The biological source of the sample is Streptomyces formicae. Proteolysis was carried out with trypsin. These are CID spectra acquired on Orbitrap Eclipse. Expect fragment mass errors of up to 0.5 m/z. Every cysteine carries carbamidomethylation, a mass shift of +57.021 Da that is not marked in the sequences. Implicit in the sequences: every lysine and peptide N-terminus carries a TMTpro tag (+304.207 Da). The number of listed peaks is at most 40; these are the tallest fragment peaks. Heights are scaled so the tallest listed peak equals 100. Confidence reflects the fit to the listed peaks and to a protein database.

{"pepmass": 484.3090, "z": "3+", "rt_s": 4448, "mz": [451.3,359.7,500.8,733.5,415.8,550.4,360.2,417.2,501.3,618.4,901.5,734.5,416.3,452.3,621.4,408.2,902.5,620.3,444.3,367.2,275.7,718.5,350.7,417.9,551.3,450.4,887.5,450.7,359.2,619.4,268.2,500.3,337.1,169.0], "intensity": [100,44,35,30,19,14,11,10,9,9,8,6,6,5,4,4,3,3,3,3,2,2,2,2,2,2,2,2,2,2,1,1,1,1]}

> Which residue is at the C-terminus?
K = lysine.

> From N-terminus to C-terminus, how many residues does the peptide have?
A total of 8 residues.

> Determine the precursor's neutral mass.
Subtract 1.00728 from the m/z and multiply the result by 3: 1449.905 Da.

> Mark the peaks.
451.3 -> y(1), 550.4 -> y(2), 275.7 -> y(2)^2, 621.4 -> y(3), 718.5 -> y(4), 359.7 -> y(4)^2, 620.3 -> b(3), 733.5 -> b(4), 367.2 -> b(4)^2, 415.8 -> b(5)^2, 901.5 -> b(6), 500.8 -> b(7)^2, 350.7 -> y(4)-H2O^2, 452.3 -> y(1) M+1, 551.3 -> y(2) M+1, 734.5 -> b(4) M+1, 902.5 -> b(6) M+1

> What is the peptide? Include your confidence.
#1 SLDLPAVK	99%

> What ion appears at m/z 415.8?
m/z 415.8 is due to b(5)^2, that is, the first 5 residues (SLDLP), charge 2+.